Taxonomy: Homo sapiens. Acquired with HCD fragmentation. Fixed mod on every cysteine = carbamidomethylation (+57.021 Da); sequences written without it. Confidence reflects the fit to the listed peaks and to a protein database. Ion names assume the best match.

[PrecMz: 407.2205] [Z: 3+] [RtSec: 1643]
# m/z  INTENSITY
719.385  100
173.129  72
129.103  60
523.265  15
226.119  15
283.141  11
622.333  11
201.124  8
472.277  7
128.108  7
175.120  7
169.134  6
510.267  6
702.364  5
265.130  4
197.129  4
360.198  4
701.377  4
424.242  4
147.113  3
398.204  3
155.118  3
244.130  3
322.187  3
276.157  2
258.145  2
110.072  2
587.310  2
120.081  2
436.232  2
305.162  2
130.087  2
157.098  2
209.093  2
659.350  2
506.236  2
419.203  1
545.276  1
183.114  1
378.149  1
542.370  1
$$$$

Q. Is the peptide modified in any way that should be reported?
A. None.

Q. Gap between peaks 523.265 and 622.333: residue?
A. The spacing of 99.068 matches valine (V), whose residue mass is 99.068.

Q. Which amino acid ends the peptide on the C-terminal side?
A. Arginine [R].

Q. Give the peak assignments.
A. 175.120 (y1 +R), 322.187 (y2 +F), 436.232 (y3 +N), 523.265 (y4 +S), 622.333 (y5 +V), 719.385 (y6 +P), 360.198 (y6 2+), 424.242 (y7 2+ +K), 510.267 (y9 2+ +GD), 201.124 (b2 +TV), 258.145 (b3 +G), 305.162 (y2-NH3), 419.203 (y3-NH3), 506.236 (y4-NH3), 701.377 (y6-H2O), 702.364 (y6-NH3), 183.114 (b2-H2O), 173.129 (a2), 129.103 (internal VG-CO), 157.098 (internal VG), 169.134 (internal PV-CO), 197.129 (internal PV), 244.130 (internal DK), 398.204 (internal GDKP), 545.276 (internal PVSNF), 120.081 (immonium F)

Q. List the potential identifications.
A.
  TVGDKPVSNFR | confident, 99%

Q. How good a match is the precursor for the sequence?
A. Calc. m/z 407.2192, error +3.3 ppm.

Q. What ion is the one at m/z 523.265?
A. The m/z 523.265 peak is y4, meaning the last 4 residues (SNFR), charge 1+.